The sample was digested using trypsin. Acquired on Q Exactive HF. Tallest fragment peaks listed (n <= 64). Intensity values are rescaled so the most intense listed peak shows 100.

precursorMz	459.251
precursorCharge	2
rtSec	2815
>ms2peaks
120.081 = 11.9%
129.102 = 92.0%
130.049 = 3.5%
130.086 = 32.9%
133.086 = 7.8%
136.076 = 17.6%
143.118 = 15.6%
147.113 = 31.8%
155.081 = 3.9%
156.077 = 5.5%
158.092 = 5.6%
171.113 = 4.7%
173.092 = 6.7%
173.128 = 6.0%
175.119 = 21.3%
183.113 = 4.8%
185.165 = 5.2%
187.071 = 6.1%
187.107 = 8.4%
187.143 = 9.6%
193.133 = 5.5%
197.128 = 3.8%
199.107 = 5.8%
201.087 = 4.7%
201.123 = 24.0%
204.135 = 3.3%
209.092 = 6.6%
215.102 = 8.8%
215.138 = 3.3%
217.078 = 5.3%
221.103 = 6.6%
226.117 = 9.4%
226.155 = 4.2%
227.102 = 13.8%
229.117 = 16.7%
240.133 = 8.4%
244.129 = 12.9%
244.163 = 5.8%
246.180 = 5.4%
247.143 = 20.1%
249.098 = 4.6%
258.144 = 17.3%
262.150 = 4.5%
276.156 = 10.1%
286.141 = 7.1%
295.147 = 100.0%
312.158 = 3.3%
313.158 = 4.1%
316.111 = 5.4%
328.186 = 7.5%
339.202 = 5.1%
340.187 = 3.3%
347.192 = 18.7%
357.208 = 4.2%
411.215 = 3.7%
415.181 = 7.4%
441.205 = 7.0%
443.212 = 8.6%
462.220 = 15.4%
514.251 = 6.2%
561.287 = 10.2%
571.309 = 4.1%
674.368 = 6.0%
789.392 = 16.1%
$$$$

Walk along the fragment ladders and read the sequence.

Precursor (2+) at m/z 459.251: neutral mass 916.487 Da.

For the y series, read from the C-terminus and start from water plus a proton (19.018):
y1 147.113: +128.095 = K
y2 276.156: +129.043 = E
y3 347.192: +71.036 = A
y4 462.220: +115.028 = D
y5 561.287: +99.067 = V
y6 674.368: +113.081 = L/I
y7 789.392: +115.024 = D
From the last y ion up to MH+: 128.10 = K

b series (read from the N-terminus; start 1.007, a proton):
b2 244.129: +243.122 = perhaps D + K, or R + S (order unknown)
b ion 571.309: +327.180 = an unresolved gap
Last b ion to whole peptide (MH+, less water): 328.18 = an unresolved gap

The spectrum matches KDIVDAEK, whose calculated mass is 916.487 Da. The masses do not tell L from I, so that choice is not read from the ladders.

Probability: 99%
Marked peaks: {"129.102": "y1-H2O", "130.086": "y1-NH3", "147.113": "y1", "226.117": "b2-H2O", "227.102": "b2-NH3", "244.129": "b2", "258.144": "y2-H2O", "276.156": "y2", "286.141": "internal VDA", "316.111": "internal DAE", "328.186": "internal DIV", "339.202": "b3-H2O", "340.187": "b3-NH3", "347.192": "y3", "415.181": "internal VDAE", "443.212": "internal DIVD", "462.220": "y4", "561.287": "y5", "571.309": "b5", "674.368": "y6", "789.392": "y7"}